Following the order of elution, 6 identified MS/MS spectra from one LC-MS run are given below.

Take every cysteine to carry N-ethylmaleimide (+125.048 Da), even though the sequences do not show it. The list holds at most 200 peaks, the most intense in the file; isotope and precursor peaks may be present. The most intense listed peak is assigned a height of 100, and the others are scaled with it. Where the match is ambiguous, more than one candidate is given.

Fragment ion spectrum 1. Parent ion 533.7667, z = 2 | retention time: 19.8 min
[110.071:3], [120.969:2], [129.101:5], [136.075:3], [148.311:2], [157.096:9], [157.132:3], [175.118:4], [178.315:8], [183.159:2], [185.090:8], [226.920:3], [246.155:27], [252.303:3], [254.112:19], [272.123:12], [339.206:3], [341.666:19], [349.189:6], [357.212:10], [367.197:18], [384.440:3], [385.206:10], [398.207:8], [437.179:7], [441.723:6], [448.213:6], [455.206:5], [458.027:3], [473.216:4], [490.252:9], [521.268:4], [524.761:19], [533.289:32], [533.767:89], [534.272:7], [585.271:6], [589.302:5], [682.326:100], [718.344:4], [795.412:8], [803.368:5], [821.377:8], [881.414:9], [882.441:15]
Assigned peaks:
175.118: y1
246.155: y2
448.213: y4
585.271: y5
682.326: y6
341.666: y6^2
795.412: y7
398.207: y7^2
882.441: y8
441.723: y8^2
490.252: y9^2
185.090: b2
272.123: b3
385.206: b4
821.377: b8
254.112: b3-H2O
367.197: b4-H2O
803.368: b8-H2O
157.096: a2
357.212: a4
524.761: prec-H2O^2
533.767: prec^2
437.179: internal-PHSD
110.071: immonium H
534.272: prec^2 isotope
Best candidate: SPSLPHSDAR
Confidence: 99%
Could also be: nothing close
Modifications: none | Precursor error: -1.4 ppm | Share of listed intensity explained: 80% | Bond coverage: 8 of 9 | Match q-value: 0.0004 | Neutral mass: 1065.519 Da

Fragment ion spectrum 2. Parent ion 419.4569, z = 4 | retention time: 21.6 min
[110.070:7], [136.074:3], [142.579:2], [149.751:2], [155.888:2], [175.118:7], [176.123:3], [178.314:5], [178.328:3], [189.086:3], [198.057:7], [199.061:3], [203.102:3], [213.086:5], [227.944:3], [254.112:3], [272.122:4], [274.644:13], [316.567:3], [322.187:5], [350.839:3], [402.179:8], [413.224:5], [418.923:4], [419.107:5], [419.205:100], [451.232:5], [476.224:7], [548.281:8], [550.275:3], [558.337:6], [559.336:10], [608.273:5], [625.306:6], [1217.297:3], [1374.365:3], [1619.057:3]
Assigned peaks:
175.118: y1
322.187: y2
451.232: y3
548.281: y4
274.644: y4^2
476.224: y7^2
350.839: y8^3
413.224: b3
625.306: b5
608.273: b5-NH3
213.086: internal-PD
110.070: immonium H
Best candidate: QRQPDVHEHPEFR
Confidence: 99%
Could also be: nothing close
Modifications: none | Precursor error: -2.2 ppm | Share of listed intensity explained: 28% | Bond coverage: 7 of 12 | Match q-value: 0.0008 | Organism: Rhodotorula toruloides | Neutral mass: 1673.798 Da

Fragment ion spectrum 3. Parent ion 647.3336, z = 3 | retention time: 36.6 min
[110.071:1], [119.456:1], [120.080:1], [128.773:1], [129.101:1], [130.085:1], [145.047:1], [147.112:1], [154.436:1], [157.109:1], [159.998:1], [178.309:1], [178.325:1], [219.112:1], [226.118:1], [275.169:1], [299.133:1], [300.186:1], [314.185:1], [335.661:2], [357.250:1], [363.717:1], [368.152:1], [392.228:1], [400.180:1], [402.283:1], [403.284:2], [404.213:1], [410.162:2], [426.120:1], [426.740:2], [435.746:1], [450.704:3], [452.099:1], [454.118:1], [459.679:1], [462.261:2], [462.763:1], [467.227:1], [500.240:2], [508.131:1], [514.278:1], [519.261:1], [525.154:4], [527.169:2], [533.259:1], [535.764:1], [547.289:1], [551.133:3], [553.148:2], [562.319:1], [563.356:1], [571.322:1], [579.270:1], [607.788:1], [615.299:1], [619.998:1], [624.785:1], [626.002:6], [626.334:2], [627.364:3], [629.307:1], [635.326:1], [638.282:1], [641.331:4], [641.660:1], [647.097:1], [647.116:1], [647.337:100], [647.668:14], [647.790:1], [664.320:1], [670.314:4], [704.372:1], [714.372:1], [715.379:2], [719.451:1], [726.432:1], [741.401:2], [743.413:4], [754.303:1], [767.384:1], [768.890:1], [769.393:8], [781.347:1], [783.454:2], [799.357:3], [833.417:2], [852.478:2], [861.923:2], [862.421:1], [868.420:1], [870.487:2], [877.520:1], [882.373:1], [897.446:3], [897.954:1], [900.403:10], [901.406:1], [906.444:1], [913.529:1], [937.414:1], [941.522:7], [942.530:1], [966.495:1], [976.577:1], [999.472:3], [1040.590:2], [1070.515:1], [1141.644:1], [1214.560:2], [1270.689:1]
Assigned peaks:
147.112: y1
275.169: y3
404.213: y4
533.259: y5
670.314: y6
335.661: y6^2
799.357: y7
400.180: y7^2
900.403: y8
450.704: y8^2
999.472: y9
500.240: y9^2
1070.515: y10
535.764: y10^2
579.270: y11^2
1214.560: y12
607.788: y12^2
514.278: b4
627.364: b5
314.185: b5^2
726.432: b6
363.717: b6^2
783.454: b7
392.228: b7^2
870.487: b8
435.746: b8^2
941.522: b9
1040.590: b10
1141.644: b11
571.322: b11^2
1270.689: b12
704.372: b13^2
768.890: b14^2
833.417: b15^2
861.923: b16^2
897.446: b17^2
129.101: y1-H2O
130.085: y1-NH3
781.347: y7-H2O
719.451: b7-CH4SO
852.478: b8-H2O
426.740: b8-H2O^2
877.520: b9-CH4SO
462.261: b9-H2O^2
562.319: b11-H2O^2
913.529: a9
626.002: prec-CH4SO^3
641.331: prec-H2O^3
647.337: prec^3
467.227: internal-VTEH
110.071: immonium H
462.763: b9-H2O^2 isotope
626.334: prec-CH4SO^3 isotope
641.660: prec-H2O^3 isotope
647.668: prec^3 isotope
862.421: b16^2 isotope
897.954: b17^2 isotope
901.406: y8 isotope
942.530: b9 isotope
Best candidate: RPM[Oxidation]IIVGSAVTEHEEGAK
Confidence: 99%
Could also be: nothing close
Modifications: oxidation on M3 | Precursor error: -2.2 ppm | Share of listed intensity explained: 78% | Bond coverage: 14 of 17 | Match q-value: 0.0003 | Neutral mass: 1938.979 Da

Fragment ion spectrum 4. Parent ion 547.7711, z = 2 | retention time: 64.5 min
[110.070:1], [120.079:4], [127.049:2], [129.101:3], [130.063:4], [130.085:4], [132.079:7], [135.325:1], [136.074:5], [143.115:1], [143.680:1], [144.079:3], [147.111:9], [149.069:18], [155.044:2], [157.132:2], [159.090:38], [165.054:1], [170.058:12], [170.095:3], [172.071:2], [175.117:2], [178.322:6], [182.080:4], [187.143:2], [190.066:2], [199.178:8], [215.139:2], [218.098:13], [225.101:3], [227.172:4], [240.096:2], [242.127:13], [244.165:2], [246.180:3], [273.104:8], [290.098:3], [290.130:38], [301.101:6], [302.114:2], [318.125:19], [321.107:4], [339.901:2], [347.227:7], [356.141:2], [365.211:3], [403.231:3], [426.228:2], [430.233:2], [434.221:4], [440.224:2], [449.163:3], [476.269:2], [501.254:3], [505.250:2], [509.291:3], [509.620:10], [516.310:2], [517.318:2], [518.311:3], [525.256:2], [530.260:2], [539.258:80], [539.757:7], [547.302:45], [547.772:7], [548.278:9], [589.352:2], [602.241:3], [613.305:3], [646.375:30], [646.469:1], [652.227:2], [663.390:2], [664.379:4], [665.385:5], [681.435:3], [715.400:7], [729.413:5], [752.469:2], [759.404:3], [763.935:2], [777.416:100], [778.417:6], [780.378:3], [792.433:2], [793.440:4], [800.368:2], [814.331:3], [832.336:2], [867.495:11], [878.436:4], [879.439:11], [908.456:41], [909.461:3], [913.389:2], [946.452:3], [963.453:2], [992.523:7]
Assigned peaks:
147.111: y1
246.180: y2
347.227: y3
476.269: y4
589.352: y5
646.375: y6
777.416: y7
908.456: y8
318.125: b2
449.163: b3
129.101: y1-H2O
130.085: y1-NH3
759.404: y7-H2O
290.130: a2
539.258: prec-NH3^2
547.772: prec^2
159.090: immonium W
539.757: prec-NH3^2 isotope
778.417: y7 isotope
909.461: y8 isotope
Best candidate: WMMGLETVK
Confidence: 99%
Could also be: nothing close
Modifications: none | Precursor error: -2.2 ppm | Share of listed intensity explained: 53% | Bond coverage: 8 of 8 | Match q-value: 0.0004 | Neutral mass: 1093.528 Da

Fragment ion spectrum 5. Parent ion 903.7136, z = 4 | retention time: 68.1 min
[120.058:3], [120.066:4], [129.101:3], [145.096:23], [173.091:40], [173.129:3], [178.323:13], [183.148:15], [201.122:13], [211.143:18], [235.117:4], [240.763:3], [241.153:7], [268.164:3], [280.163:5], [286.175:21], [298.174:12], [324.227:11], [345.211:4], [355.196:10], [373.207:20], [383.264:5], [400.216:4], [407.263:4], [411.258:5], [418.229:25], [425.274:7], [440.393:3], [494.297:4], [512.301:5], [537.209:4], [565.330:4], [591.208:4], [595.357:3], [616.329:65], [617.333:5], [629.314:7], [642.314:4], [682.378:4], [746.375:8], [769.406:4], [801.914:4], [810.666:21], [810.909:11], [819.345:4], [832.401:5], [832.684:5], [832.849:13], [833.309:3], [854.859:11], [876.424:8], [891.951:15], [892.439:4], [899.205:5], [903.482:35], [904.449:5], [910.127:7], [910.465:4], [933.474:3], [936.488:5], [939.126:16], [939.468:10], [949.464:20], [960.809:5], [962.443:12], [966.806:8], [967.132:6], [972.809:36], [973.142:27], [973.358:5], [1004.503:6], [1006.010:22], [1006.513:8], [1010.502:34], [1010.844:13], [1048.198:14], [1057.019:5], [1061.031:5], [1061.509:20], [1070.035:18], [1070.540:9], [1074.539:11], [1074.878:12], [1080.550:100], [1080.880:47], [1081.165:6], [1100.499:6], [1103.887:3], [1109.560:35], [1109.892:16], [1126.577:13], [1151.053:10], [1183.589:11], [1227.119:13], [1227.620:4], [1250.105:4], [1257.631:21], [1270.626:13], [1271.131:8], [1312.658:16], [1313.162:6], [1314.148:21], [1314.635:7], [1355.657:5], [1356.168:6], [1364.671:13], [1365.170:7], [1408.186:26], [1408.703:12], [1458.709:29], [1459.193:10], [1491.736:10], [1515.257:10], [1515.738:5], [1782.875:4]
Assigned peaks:
418.229: y4
616.329: y6
962.443: y10
1061.509: y11
1257.631: y13
629.314: y13^2
1491.736: y15
746.375: y15^2
891.951: y17^2
949.464: y18^2
1006.010: y19^2
1070.035: y20^2
1126.577: y21^2
1183.589: y22^2
1227.119: y23^2
1270.626: y24^2
1314.148: y25^2
1364.671: y26^2
1408.186: y27^2
939.126: y27^3
1458.709: y28^2
972.809: y28^3
1515.257: y29^2
1010.502: y29^3
1048.198: y30^3
1080.550: y31^3
1109.560: y32^3
173.091: b2
286.175: b3
373.207: b4
129.101: y1-H2O
400.216: y4-H2O
801.914: y16-NH3^2
1061.031: y20-H2O^2
1355.657: y26-H2O^2
268.164: b3-H2O
355.196: b4-H2O
565.330: b6-H2O
145.096: a2
345.211: a4
899.205: prec-H2O^4
173.129: internal-LS-CO
183.148: internal-PL-CO
201.122: internal-LS
211.143: internal-PL
235.117: internal-PH
280.163: internal-LSP-H2O
298.174: internal-LSP
324.227: internal-PLL
411.258: internal-LSPL
425.274: internal-PLLT
617.333: y6 isotope
939.468: y27^3 isotope
973.142: y28^3 isotope
1006.513: y19^2 isotope
1010.844: y29^3 isotope
1070.540: y20^2 isotope
1080.880: y31^3 isotope
1109.892: y32^3 isotope
1227.620: y23^2 isotope
1271.131: y24^2 isotope
1356.168: y26-H2O^2 isotope
1365.170: y26^2 isotope
Best candidate: TALSPLLTSTSSSNLQLDYKPHPVVGSSDPTPSSK
Confidence: 99%
Could also be: nothing close
Modifications: none | Precursor error: -3.1 ppm | Share of listed intensity explained: 74% | Bond coverage: 23 of 34 | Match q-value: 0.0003 | Neutral mass: 3610.825 Da

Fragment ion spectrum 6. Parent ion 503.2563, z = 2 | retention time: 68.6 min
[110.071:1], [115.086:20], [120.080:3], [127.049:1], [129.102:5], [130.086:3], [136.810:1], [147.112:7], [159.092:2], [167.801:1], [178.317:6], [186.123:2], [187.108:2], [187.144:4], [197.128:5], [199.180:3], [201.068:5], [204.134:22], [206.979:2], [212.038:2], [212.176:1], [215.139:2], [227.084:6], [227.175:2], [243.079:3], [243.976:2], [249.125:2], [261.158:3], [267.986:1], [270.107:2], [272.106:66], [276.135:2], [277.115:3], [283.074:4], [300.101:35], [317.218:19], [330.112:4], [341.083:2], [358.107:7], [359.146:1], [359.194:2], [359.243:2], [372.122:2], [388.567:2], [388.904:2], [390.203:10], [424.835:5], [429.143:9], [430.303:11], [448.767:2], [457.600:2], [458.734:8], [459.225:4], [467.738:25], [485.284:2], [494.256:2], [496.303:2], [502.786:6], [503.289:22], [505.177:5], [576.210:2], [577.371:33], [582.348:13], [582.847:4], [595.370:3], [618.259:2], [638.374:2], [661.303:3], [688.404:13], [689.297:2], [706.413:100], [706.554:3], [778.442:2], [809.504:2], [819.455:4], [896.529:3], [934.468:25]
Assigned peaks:
147.112: y1
204.134: y2
317.218: y3
430.303: y4
577.371: y5
706.413: y6
934.468: y7
467.738: y7^2
300.101: b2
429.143: b3
576.210: b4
689.297: b5
129.102: y1-H2O
130.086: y1-NH3
186.123: y2-H2O
187.108: y2-NH3
688.404: y6-H2O
458.734: y7-H2O^2
459.225: y7-NH3^2
272.106: a2
661.303: a5
494.256: prec-H2O^2
199.180: internal-LL-CO
227.175: internal-LL
249.125: internal-EF-CO
261.158: internal-FL
277.115: internal-EF
330.112: internal-CE-CO
358.107: internal-CE
390.203: internal-EFL
503.289: internal-EFLL
505.177: internal-CEF
618.259: internal-CEFL
120.080: immonium F
Best candidate: ACEFLLGK
Confidence: 99%
Could also be: nothing close
Modifications: only the fixed ones | Precursor error: -2.0 ppm | Share of listed intensity explained: 77% | Bond coverage: 7 of 7 | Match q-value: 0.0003 | Neutral mass: 1004.498 Da

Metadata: Organisms in this study: Yarrowia lipolytica and Rhodotorula toruloides. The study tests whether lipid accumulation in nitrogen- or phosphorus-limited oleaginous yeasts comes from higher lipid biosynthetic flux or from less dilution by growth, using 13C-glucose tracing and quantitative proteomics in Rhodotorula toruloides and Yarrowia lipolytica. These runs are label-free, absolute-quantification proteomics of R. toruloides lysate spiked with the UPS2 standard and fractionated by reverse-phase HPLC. The sample: strain: IFO0880; material: cells; method: label-free data-dependent acquisition, Orbitrap Fusion Lumos. Protease: trypsin. These are HCD spectra.